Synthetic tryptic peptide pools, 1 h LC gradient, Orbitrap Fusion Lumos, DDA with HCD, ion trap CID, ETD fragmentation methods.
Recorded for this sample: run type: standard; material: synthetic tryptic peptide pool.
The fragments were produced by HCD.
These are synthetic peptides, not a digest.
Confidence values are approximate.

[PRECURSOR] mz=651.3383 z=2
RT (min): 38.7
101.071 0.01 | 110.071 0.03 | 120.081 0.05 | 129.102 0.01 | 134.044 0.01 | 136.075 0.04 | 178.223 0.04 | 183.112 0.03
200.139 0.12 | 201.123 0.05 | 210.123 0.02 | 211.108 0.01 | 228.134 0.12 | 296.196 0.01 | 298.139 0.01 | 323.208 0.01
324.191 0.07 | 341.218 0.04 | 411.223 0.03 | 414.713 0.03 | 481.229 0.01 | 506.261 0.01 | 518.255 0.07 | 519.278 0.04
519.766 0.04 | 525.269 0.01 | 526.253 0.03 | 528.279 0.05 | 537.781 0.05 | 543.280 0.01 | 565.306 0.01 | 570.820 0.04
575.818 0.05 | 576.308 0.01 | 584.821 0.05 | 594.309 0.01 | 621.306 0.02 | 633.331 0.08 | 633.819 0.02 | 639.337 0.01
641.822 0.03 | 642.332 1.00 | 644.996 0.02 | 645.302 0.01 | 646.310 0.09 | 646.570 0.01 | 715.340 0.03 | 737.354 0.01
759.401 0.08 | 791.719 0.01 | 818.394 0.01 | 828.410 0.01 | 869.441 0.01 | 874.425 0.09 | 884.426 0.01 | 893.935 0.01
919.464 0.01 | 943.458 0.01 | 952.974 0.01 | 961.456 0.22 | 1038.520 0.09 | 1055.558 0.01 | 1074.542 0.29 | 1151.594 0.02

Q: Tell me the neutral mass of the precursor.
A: Neutral mass = 2 × (m/z − 1.00728) = 1300.662 Da.

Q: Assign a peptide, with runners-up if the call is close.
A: QVLSDLQRDLD
Match confidence: 99%

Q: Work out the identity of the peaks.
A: 134.044 = y1, 518.255 = y4, 646.310 = y5, 759.401 = y6, 874.425 = y7, 961.456 = y8, 481.229 = y8^2+, 1074.542 = y9, 537.781 = y9^2+, 228.134 = b2, 341.218 = b3, 543.280 = b5, 1055.558 = b9, 528.279 = b9^2+, 584.821 = b10^2+, 943.458 = y8-18, 210.123 = b2-18, 211.108 = b2-17, 323.208 = b3-18, 324.191 = b3-17, 411.223 = b4-17, 525.269 = b5-18, 526.253 = b5-17, 639.337 = b6-17, 1038.520 = b9-17, 519.278 = b9-18^2+, 519.766 = b9-17^2+, 1151.594 = b10-17, 575.818 = b10-18^2+, 576.308 = b10-17^2+, 101.071 = a1, 200.139 = a2, 642.332 = prec-18^2+, 183.112 = internal LS-18, 201.123 = internal LS